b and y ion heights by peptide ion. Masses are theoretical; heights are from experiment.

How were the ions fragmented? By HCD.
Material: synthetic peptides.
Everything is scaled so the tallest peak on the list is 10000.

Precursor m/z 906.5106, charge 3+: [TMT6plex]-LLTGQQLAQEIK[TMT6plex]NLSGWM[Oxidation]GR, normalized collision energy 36
175.119[2000] "y1"
232.140[2000] "y2"
343.254[10000] "b1"
456.338[7002] "b2"
557.386[5000] "b3"
614.407[2000] "b4"
703.892[1000] "y10++"
709.309[1000] "y6"
742.466[3999] "b5"
870.525[7002] "b6"
891.548[3999] "b12++"
936.436[1000] "y8"
948.570[3000] "b13++"
983.609[3000] "b7"
1005.112[2000] "b14++"
1048.628[2000] "b15++"
1054.646[3000] "b8"
1077.138[2000] "b16++"
1131.597[1000] "y18++"
1170.178[1000] "b17++"
1182.704[1000] "b9"
1188.139[1000] "y19++"
1311.747[2000] "b10"

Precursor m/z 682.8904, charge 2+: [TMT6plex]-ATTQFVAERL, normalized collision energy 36
132.102[300] "y1"
288.203[5601] "y2"
301.207[6401] "b1"
402.255[2600] "b2"
417.246[500] "y3"
488.283[1300] "y4"
503.303[2000] "b3"
587.351[1500] "y5"
617.343[3999] "b9++"
631.361[10000] "b4"
734.420[1899] "y6"
778.430[8999] "b5"
862.478[1000] "y7"
877.498[4399] "b6"
948.535[2300] "b7"
963.526[1700] "y8"
1064.573[3000] "y9"
1077.578[2200] "b8"

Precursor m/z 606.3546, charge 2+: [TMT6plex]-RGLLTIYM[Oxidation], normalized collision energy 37
166.053[10000] "y1"
329.117[6201] "y2"
335.234[800] "b4++"
385.758[8101] "b5++"
442.300[7300] "b6++"
443.293[900] "b2"
523.832[5498] "b7++"
556.377[1000] "b3"
669.461[2100] "b4"
770.509[7798] "b5"
883.593[7998] "b6"
1046.656[1200] "b7"

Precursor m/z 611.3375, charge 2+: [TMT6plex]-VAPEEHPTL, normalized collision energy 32
233.150[1899] "y2"
329.239[1200] "b1"
330.202[10000] "y3"
400.276[2400] "b2"
446.740[7202] "b6++"
467.261[400] "y4"
495.266[1100] "b7++"
545.790[2200] "b8++"
596.304[400] "y5"
626.371[2300] "b4"
755.414[7300] "b5"
822.399[200] "y7"
892.473[7100] "b6"

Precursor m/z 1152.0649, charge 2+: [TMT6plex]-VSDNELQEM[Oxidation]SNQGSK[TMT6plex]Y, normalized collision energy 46
329.239[7002] "b1"
416.271[2600] "b2"
531.298[10000] "b3"
539.339[2400] "y2"
626.371[1300] "y3"
645.341[3601] "b4"
683.393[1899] "y4"
774.383[5801] "b5"
811.451[600] "y5"
887.467[2000] "b6"
925.494[700] "y6"
1012.526[500] "y7"
1015.526[1300] "b7"
1144.568[400] "b8"

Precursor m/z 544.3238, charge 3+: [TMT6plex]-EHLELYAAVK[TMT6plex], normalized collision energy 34
238.176[100] "y2++"
248.639[400] "b2++"
305.182[1200] "b3++"
359.213[300] "b1"
369.703[10000] "b4++"
376.276[3799] "y1"
426.245[7300] "b5++"
475.344[3201] "y2"
496.272[2500] "b2"
507.777[1600] "b6++"
543.295[1000] "b7++"
546.381[3899] "y3"
578.814[100] "b8++"
609.356[600] "b3"
617.418[3201] "y4"
738.398[1600] "b4"
780.482[1000] "y5"
851.482[900] "b5"
893.566[200] "y6"
1014.546[100] "b6"

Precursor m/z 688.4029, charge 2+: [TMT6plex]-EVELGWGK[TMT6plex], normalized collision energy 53
359.213[10000] "b1"
376.276[900] "y1"
433.297[1400] "y2"
458.281[2500] "b2"
587.324[2800] "b3"
619.377[200] "y3"
676.398[300] "y4"
700.408[400] "b4"
757.429[300] "b5"
789.482[100] "y5"

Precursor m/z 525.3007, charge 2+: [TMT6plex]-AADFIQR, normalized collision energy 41
175.119[4500] "y1"
301.207[1000] "b1"
303.178[600] "y2"
372.244[800] "b2"
416.262[300] "y3"
487.271[10000] "b3"
563.330[4600] "y4"
634.340[5498] "b4"
678.357[400] "y5"
747.424[1100] "b5"
749.394[700] "y6"